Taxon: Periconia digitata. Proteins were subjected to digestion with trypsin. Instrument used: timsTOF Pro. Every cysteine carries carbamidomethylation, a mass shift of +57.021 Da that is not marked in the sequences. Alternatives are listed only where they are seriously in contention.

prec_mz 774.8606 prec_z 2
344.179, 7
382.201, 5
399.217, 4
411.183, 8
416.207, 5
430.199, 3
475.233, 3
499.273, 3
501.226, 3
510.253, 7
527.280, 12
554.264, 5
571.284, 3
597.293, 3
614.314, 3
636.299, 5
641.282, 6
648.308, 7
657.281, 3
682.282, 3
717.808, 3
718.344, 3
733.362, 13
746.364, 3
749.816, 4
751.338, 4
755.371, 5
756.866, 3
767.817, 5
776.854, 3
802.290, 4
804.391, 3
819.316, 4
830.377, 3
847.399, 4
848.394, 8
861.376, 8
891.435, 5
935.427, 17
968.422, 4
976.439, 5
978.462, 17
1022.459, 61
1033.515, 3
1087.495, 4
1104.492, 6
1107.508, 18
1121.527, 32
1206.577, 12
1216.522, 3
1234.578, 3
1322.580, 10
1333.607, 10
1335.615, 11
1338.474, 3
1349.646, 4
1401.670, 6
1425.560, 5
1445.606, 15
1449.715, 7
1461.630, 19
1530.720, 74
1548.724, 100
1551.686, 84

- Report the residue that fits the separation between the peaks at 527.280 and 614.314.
  The distance between the peaks is 87.034, which fits the residue mass of serine (S), 87.032.

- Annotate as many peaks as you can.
  648.308 → y6
848.394 → y8 +EA
935.427 → y9 +S
1022.459 → y10 +S
1121.527 → y11 +V
1349.646 → y13 +DL
527.280 → b5
614.314 → b6 +S
830.377 → b8 +SE
1104.492 → y11-NH3
411.183 → b4-NH3
510.253 → b5-NH3
597.293 → b6-NH3
1548.724 → precursor

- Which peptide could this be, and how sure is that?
  QADLVSSEASLDDAK - very strong

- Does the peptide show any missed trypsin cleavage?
  None present.

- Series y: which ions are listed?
  y6, y8, y9, y10, y11 and y13.